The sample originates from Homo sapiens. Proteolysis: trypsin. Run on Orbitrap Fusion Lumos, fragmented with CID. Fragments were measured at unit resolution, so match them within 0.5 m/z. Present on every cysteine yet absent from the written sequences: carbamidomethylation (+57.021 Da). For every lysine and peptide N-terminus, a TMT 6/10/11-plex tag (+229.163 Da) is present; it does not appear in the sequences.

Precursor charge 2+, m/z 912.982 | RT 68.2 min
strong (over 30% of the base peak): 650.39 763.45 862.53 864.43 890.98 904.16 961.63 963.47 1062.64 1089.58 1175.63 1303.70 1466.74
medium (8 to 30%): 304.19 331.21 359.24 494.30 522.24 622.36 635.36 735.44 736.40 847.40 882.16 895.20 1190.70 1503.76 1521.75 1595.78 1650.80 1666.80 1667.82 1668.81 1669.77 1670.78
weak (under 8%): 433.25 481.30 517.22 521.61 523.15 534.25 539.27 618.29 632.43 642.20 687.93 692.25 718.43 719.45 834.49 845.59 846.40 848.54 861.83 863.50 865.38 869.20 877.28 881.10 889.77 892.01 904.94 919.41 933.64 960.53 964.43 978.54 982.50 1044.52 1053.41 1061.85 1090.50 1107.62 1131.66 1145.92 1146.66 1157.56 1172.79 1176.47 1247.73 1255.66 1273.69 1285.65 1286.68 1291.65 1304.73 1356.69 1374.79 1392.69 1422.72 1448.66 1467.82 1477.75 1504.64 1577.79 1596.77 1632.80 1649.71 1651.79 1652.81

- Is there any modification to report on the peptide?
  No reportable modification.

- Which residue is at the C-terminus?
  R, that is, arginine.

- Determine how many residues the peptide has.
  A total of 13 residues.

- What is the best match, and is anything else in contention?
  EYQLVVQTTTEER (0.99)

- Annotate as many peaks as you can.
    304.19 y2
  433.25 y3
  534.25 y4
  635.36 y5
  736.40 y6
  864.43 y7
  963.47 y8
  1062.64 y9
  1175.63 y10
  1303.70 y11
  1466.74 y12
  359.24 b1
  522.24 b2
  650.39 b3
  763.45 b4
  862.53 b5
  961.63 b6
  1089.58 b7
  1190.70 b8
  1291.65 b9
  1392.69 b10
  1521.75 b11
  1650.80 b12
  517.22 y4-NH3
  618.29 y5-NH3
  718.43 y6-H2O
  846.40 y7-H2O
  847.40 y7-NH3
  1044.52 y9-H2O
  1285.65 y11-H2O
  1286.68 y11-NH3
  632.43 b3-H2O
  1172.79 b8-H2O
  1273.69 b9-H2O
  1374.79 b10-H2O
  1503.76 b11-H2O
  331.21 a1
  494.30 a2
  622.36 a3
  735.44 a4
  834.49 a5
  933.64 a6
  904.16 precursor-H2O++
  523.15 b2 isotope
  848.54 y7-NH3 isotope
  863.50 b5 isotope
  865.38 y7 isotope
  964.43 y8 isotope
  1090.50 b7 isotope
  1176.47 y10 isotope
  1304.73 y11 isotope
  1467.82 y12 isotope
  1504.64 b11-H2O isotope
  1651.79 b12 isotope

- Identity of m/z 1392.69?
  Identity of m/z 1392.69: b10 - the first 10 residues (EYQLVVQTTT), charge 1+.

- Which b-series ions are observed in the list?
  b1, b2, b3, b4, b5, b6, b7, b8, b9, b10, b11 and b12.

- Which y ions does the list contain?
  y2, y3, y4, y5, y6, y7, y8, y9, y10, y11 and y12.

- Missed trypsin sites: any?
  No missed sites.